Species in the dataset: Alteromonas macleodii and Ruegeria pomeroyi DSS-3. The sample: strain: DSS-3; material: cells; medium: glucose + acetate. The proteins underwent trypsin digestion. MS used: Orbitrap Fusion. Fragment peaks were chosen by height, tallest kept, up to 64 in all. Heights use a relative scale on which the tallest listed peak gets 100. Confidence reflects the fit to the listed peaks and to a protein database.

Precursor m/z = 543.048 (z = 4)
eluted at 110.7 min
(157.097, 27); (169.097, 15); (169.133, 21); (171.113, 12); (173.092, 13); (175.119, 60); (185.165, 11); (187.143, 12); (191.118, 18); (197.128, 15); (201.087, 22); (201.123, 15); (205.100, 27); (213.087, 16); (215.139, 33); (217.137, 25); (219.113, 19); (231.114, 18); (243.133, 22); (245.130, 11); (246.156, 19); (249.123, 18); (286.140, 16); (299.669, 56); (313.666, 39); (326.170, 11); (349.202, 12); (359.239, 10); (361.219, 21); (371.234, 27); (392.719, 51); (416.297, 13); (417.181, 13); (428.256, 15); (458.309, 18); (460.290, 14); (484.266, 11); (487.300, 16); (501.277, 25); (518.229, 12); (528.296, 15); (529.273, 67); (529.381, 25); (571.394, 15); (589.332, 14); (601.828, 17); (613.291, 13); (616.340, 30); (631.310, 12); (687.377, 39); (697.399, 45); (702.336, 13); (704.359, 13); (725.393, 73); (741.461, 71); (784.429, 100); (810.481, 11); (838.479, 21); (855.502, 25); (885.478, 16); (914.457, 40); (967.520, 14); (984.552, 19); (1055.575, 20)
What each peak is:
m/z 175.119: y1 +R
m/z 416.297: y3 +LK
m/z 529.381: y4 +I
m/z 741.461: y6 +PD
m/z 371.234: y6 2+
m/z 855.502: y7 +N
m/z 428.256: y7 2+
m/z 984.552: y8 +E
m/z 1055.575: y9 +A
m/z 528.296: y9 2+
m/z 601.828: y10 2+ +F
m/z 529.273: b5
m/z 313.666: b6 2+ +P
m/z 725.393: b7 +V
m/z 838.479: b8 +L
m/z 967.520: b9 +E
m/z 484.266: b9 2+
m/z 501.277: a5
m/z 697.399: a7
m/z 810.481: a8
m/z 286.140: DGL internal
m/z 326.170: PDI internal
Peptide candidates:
- SRDGLPVLEFAENPDILKR [near certain]
Mods: none | Formula: C96H157N27O30 | Share of listed intensity explained: 41% | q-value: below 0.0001 | From protein: Coenzyme A biosynthesis bifunctional protein CoaBC (coaBC, Q5LWD4) | Stretches of unproven order: S1-L5, P14-D15, L17-K18